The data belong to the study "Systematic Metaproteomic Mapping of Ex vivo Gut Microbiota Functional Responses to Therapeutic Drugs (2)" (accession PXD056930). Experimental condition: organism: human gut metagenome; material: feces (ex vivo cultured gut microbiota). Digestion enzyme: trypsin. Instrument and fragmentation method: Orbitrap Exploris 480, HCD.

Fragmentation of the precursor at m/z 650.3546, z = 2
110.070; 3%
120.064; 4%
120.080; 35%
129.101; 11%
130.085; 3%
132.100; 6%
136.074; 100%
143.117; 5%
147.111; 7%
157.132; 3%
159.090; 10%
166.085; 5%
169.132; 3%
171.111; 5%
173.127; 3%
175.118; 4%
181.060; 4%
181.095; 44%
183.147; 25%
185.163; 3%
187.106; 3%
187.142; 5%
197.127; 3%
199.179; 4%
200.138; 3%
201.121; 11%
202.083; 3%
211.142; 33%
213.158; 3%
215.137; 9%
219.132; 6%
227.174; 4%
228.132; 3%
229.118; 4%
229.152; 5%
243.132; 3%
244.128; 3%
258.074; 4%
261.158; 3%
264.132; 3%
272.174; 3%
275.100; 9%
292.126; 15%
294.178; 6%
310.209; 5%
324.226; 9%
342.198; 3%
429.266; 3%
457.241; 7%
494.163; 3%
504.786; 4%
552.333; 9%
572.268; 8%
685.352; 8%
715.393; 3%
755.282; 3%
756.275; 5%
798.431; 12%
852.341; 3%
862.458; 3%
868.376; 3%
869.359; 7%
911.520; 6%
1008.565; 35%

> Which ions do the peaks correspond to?
ion	m/z
y1 +K	147.111
y2 +F	294.178
y3 +Y	457.241
y4 +D	572.268
y5 +L	685.352
y6 +L	798.431
y7 +L	911.520
y8 +P	1008.565
y8++	504.786
b2 +YQ	292.126
y1-H2O	129.101
y1-NH3	130.085
b2-NH3	275.100
a2	264.132
PL-CO internal	183.147
LL-CO internal	199.179
LD-CO internal	201.121
PL internal	211.142
LL internal	227.174
LD internal	229.118
PLL internal	324.226
LLD internal	342.198
PLLLD internal	552.333
PLLLDY internal	715.393
immonium F	120.080
immonium Y	136.074

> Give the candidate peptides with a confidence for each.
YQPLLLDYFK (very high)

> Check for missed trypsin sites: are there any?
Missed cleavages: none.

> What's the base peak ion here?
What appears at m/z 136.074 is immonium Y, namely the immonium ion of tyrosine.

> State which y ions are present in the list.
y1, y2, y3, y4, y5, y6, y7 and y8.